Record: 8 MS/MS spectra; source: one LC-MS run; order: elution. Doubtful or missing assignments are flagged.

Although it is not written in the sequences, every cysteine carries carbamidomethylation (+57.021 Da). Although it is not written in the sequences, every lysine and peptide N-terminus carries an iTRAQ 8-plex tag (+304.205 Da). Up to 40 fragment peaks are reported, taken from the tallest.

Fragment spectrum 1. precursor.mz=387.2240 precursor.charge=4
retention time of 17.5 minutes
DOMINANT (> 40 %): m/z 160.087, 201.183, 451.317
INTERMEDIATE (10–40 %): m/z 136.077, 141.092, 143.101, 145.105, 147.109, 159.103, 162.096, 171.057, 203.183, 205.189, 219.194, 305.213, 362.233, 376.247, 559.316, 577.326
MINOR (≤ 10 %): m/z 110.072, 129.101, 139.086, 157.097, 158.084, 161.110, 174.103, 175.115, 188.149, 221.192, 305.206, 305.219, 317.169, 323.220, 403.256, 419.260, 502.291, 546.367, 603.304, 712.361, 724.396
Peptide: GGTGFAGSGVK, leaning, 80%
Assignments: whole tag at 305.21, b1 at 362.23, b2 at 419.26, y1 at 451.32, b3-H2O at 502.29, b4-H2O at 559.32, b4 at 577.33, b5 at 724.40

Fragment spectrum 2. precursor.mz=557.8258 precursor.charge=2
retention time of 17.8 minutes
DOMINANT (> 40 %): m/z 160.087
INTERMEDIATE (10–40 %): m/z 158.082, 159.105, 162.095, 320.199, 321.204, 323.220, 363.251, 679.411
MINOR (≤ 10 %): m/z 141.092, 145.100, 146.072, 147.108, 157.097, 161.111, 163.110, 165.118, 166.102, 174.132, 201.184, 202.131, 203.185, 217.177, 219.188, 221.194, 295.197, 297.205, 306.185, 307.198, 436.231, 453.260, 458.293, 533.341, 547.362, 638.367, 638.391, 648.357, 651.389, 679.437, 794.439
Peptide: unknown

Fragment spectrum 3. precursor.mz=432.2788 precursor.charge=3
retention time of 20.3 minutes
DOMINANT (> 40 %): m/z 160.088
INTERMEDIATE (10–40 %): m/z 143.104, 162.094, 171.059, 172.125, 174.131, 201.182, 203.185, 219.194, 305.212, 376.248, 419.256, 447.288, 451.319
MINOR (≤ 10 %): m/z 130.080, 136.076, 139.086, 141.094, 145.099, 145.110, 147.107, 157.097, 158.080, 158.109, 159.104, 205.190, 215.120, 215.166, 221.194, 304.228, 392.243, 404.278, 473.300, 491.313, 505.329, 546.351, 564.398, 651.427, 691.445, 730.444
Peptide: AIGNALK, tentative, 55% or AAVPSIK selected as M+1, doubtful, 5%
Different peptides fit this precursor.
Assignments for the first candidate: whole tag at 305.21, b1 at 376.25, y1 at 451.32, b3 at 546.35, y2 at 564.40

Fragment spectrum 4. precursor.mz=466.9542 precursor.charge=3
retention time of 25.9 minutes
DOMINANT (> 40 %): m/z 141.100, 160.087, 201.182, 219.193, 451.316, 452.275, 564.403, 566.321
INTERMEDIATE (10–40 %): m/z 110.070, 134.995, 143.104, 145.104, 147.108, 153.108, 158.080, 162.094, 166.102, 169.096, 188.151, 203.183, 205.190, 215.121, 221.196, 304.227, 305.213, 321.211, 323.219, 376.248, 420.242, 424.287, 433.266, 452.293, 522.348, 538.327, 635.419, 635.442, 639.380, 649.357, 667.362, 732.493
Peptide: FNTPALK, fairly confident, 95%
Mass error: -6.0 ppm; Order taken from the database: none
Assignments: whole tag at 305.21, a1 at 424.29, y1 at 451.32, b1 at 452.28, a2 at 538.33, y2 at 564.40, b2 at 566.32, y3 at 635.44, a3 at 639.38, b3-H2O at 649.36, b3 at 667.36, y4 at 732.49

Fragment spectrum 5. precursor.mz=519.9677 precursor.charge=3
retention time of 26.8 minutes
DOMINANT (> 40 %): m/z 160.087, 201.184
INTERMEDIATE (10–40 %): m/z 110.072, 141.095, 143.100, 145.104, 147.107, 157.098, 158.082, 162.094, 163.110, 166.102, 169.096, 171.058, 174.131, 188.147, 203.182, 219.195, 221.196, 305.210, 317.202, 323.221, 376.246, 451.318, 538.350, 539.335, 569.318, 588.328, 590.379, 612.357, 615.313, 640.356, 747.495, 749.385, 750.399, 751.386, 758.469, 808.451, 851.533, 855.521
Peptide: no confident match

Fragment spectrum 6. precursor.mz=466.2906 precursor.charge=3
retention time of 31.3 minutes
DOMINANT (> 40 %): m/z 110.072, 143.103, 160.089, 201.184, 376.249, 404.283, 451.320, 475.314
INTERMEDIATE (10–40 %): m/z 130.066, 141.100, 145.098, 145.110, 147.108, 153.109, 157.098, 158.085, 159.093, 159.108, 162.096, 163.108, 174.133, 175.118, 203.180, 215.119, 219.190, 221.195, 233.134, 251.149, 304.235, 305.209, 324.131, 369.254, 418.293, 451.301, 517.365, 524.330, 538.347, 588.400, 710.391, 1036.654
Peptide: AVLVADHLVR, leaning, 75%
Assignments: immonium H at 110.07, y1 at 175.12, whole tag at 305.21, internal ADH at 324.13, b1 at 376.25, b2 at 475.31, y4 at 524.33, b3 at 588.40, y6 at 710.39

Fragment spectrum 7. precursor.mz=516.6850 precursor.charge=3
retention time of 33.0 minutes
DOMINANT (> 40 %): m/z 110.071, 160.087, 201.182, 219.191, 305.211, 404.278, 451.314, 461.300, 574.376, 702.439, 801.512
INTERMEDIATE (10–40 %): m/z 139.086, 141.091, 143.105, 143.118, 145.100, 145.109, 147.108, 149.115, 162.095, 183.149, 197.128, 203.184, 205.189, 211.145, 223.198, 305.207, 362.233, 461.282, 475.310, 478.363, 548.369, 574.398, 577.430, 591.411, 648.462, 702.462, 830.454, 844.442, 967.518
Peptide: unassigned

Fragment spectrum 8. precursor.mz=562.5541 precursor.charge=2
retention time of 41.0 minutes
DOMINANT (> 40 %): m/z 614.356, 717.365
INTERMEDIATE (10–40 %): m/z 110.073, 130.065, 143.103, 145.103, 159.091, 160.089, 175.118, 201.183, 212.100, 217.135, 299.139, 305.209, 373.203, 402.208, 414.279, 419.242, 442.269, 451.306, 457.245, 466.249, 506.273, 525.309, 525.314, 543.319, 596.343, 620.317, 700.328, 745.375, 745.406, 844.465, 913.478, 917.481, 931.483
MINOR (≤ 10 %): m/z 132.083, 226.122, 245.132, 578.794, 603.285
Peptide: unidentified

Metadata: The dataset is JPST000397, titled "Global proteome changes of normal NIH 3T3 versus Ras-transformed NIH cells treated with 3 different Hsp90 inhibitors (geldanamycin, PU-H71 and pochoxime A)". organism=Mus musculus. Cell pellets after 24 h inhibitor or DMSO treatment; tryptic digestion, iTRAQ 8-plex labelling, peptide fractionation, LC-MS/MS on TripleTOF 5600, quantification with ProteinPilot. The sample: material: cultured fibroblast cells; time: 24 h treatment; medium: DMEM with 10% fetal bovine serum; mixed in run: normal NIH-3T3 and Ras-transformed NIH-3T3 cells treated with vehicle (DMSO), geldanamycin, PU-H71 or pochoxime A. The enzyme used for digestion was trypsin. Which instrument? TripleTOF 5600.